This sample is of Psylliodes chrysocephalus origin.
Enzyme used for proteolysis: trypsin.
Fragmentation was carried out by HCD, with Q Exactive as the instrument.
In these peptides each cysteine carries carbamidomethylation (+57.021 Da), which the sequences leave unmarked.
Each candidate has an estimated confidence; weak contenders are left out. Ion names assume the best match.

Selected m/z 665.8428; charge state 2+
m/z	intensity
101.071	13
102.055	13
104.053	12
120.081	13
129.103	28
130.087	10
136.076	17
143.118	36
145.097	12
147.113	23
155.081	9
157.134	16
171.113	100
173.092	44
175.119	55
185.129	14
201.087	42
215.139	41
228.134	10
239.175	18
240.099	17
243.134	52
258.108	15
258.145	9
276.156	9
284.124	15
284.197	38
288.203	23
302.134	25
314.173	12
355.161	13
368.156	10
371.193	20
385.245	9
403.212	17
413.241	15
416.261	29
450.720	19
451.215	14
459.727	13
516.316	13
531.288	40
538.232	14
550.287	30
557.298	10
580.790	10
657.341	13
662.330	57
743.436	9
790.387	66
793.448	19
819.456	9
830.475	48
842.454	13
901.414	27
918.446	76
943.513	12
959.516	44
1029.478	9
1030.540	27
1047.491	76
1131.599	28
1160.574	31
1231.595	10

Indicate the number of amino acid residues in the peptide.
Length: 11 residues.

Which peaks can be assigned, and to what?
171.113: b2
918.446: y7
1047.491: y8
790.387: y6
662.330: y5
175.119: y1
243.134: int LE
215.139: int LE-CO
531.288: y4
284.197: b3
143.118: a2
1160.574: y9
416.261: y3
901.414: y7-NH3
288.203: y2
371.193: int LEQ
450.720: y7-H2O²⁺
240.099: int EQ-H2O
157.134: int AL-CO
413.241: b4
258.108: int EQ
185.129: int AL
451.215: y7-NH3²⁺
101.071: imm Q
459.727: y7²⁺
102.055: imm E
314.173: int ALE
104.053: imm M
580.790: y9²⁺
1029.478: y8-H2O
385.245: a4

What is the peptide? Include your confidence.
VALEQQMDQLR 99%